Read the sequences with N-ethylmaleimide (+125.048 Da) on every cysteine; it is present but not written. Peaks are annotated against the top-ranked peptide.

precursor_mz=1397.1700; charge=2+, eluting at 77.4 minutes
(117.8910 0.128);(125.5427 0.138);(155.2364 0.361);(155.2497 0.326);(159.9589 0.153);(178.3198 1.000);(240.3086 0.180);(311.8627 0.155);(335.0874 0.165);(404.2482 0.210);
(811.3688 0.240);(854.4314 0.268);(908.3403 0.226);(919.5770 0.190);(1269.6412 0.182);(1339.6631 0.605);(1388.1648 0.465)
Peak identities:
m/z 404.2482: y4
m/z 854.4314: y8
m/z 1339.6631: y23^2
m/z 811.3688: b6
m/z 1388.1648: precursor-H2O^2
Best candidate: DQYYQLIYGALRPENDYTGEGTVK, about even

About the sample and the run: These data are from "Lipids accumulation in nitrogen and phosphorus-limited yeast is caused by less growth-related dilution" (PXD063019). Organisms in this study: Yarrowia lipolytica and Rhodotorula toruloides. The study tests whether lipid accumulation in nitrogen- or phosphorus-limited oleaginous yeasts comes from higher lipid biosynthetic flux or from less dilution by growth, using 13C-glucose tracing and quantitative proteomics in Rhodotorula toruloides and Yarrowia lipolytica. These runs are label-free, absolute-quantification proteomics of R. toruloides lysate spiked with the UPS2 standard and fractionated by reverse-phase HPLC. The peptides come from proteins digested with trypsin. The method of fragmentation was HCD.